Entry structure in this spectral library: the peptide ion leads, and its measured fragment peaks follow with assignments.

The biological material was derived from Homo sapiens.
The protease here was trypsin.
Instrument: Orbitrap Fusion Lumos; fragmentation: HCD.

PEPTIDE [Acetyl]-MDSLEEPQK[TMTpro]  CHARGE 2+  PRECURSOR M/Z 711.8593
1262.666 | 1%
1033.863 | 1%
934.515 | 9% [y5]
928.866 | 2%
916.506 | 4% [y5-18]
898.493 | 1%
805.473 | 9% [y4]
787.463 | 8% [y4-18]
779.495 | 1%
676.431 | 78% [y3]
675.428 | 2%
641.393 | 1%
618.244 | 3% [b5]
606.376 | 1%
589.364 | 2%
579.379 | 6% [y2]
564.403 | 3%
562.352 | 6% [y2-17]
561.370 | 2% [y2-18]
530.224 | 1%
505.330 | 1%
489.201 | 8% [b4]
471.190 | 20% [b4-18]
461.205 | 2% [a4]
451.320 | 24% [y1]
447.267 | 1%
445.192 | 2% [int DSLE]
443.196 | 5%
427.183 | 1%
394.225 | 1%
388.286 | 1%
386.137 | 2%
376.117 | 26% [b3]
372.175 | 1% [int LEE]
358.106 | 42% [b3-18]
354.165 | 1% [int LEE-18]
348.122 | 8% [a3]
338.719 | 13%
337.150 | 2%
330.166 | 2% [int SLE]
305.214 | 2% [intact tag]
298.140 | 5%
294.362 | 1%
289.085 | 10% [b2]
281.679 | 1%
270.145 | 3%
259.092 | 3% [int EE]
243.134 | 6% [int LE]
241.082 | 2% [int EE-18]
230.170 | 2%
226.118 | 2% [int PQ]
215.139 | 1% [int LE-28]
209.091 | 1%
203.066 | 1% [int DS]
201.123 | 3% [int SL]
185.056 | 4% [int DS-18]
178.416 | 4%
178.413 | 31%
178.406 | 100%
175.071 | 3% [int DS-28]
174.058 | 8% [b1]
173.128 | 2% [int SL-28]
146.063 | 5% [a1]
136.076 | 2%
ID confidence: 0.99

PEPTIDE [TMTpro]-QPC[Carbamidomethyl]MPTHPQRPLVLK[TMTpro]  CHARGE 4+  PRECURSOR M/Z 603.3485
1434.863 | 7%
1433.858 | 4%
1429.845 | 6%
1254.823 | 4% [y8]
1099.705 | 6%
1097.694 | 4%
1094.686 | 5%
1019.498 | 6% [b6]
1010.548 | 4%
990.057 | 14%
989.554 | 6% [y14^2]
969.448 | 23%
939.510 | 8%
873.609 | 6% [y5]
861.516 | 8% [y12^2 M+1]
861.014 | 4% [y12^2]
840.405 | 12%
826.427 | 32%
821.397 | 16% [b4]
808.416 | 4%
806.470 | 5%
795.494 | 37% [y11^2]
793.401 | 4% [a4]
786.985 | 4% [y11-17^2]
755.390 | 6%
747.469 | 7% [y10^2 M+1]
747.420 | 4%
746.968 | 6% [y10^2]
735.433 | 4%
727.399 | 8%
725.379 | 5%
696.443 | 11% [y9^2]
690.356 | 19% [b3]
668.358 | 5%
663.400 | 5%
660.373 | 7%
652.395 | 11%
635.368 | 5%
627.914 | 47% [y8^2]
599.347 | 13% [prec-17^4 M+1]
599.096 | 5% [prec-17^4]
598.356 | 7%
596.336 | 4%
571.857 | 4%
564.404 | 7% [y2]
538.352 | 12%
534.357 | 5%
530.999 | 4%
464.966 | 5%
451.320 | 35% [y1]
433.273 | 64% [b1]
405.278 | 4% [a1]
388.288 | 4%
305.214 | 6% [intact tag]
300.177 | 7%
274.180 | 12%
258.090 | 6% [int PC[Carbamidomethyl]]
245.076 | 5%
230.170 | 4%
230.095 | 5% [int PC[Carbamidomethyl]-28]
178.408 | 100%
138.055 | 4%
115.087 | 10%
110.071 | 20% [imm H]
ID confidence: 0.99